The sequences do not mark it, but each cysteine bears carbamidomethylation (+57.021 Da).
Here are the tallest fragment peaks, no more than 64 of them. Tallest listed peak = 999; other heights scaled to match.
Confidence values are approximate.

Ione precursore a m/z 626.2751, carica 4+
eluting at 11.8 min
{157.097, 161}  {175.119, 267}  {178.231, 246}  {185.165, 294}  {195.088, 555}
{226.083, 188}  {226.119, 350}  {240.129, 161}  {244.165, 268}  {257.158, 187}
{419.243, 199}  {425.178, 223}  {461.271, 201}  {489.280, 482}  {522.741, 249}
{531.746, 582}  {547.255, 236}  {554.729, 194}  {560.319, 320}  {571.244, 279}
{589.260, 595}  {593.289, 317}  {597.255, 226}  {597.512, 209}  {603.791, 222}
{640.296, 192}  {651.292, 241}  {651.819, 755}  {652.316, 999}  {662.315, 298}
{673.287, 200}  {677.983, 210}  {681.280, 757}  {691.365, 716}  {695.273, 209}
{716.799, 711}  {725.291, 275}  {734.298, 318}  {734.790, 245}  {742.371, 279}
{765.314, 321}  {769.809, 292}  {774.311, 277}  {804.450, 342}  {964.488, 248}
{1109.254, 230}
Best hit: GHETSGNTDHSTENACLTEGKEK
How sure: 90%
Elemental formula: C98H156N32O43S | Matched intensity: 26% | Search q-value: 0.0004 | Source protein: Tectonin beta-propeller repeat-containing protein 1 (Tecpr1, Q80VP0) | Location: 448-470 | Precursor neutral mass: 2501.071 Da
Identified fragments:
{157.097, 161} [?]  {175.119, 267} [?]  {178.231, 246} [?]  {185.165, 294} [?]  {195.088, 555} [b2]
{226.083, 188} [?]  {226.119, 350} [?]  {240.129, 161} [?]  {244.165, 268} [?]  {257.158, 187} [?]
{419.243, 199} [?]  {425.178, 223} [b4]  {461.271, 201} [y4]  {489.280, 482} [?]  {522.741, 249} [?]
{531.746, 582} [?]  {547.255, 236} [?]  {554.729, 194} [?]  {560.319, 320} [?]  {571.244, 279} [?]
{589.260, 595} [?]  {593.289, 317} [?]  {597.255, 226} [?]  {597.512, 209} [?]  {603.791, 222} [?]
{640.296, 192} [?]  {651.292, 241} [?]  {651.819, 755} [?]  {652.316, 999} [?]  {662.315, 298} [?]
{673.287, 200} [?]  {677.983, 210} [?]  {681.280, 757} [b19^3]  {691.365, 716} [y6]  {695.273, 209} [?]
{716.799, 711} [?]  {725.291, 275} [b14-18^2]  {734.298, 318} [b14^2]  {734.790, 245} [?]  {742.371, 279} [?]
{765.314, 321} [?]  {769.809, 292} [b15^2]  {774.311, 277} [?]  {804.450, 342} [y7]  {964.488, 248} [y8]
{1109.254, 230} [?]

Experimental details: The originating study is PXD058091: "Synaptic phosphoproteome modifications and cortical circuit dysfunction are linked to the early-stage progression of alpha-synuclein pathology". The sample under study is from Mus musculus. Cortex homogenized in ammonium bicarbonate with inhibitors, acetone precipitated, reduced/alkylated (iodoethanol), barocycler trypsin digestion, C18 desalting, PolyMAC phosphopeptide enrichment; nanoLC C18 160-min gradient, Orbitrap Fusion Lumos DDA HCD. Conditions of this sample: strain: C57; material: sensorimotor cortex homogenate; treatment: alpha-synuclein preformed fibrils; time: 3 months post-injection; extract: phosphopeptide enrichment (PolyMAC). Enzymatic digestion was performed using trypsin. Mass spectrometer Orbitrap Fusion Lumos, fragmentation HCD.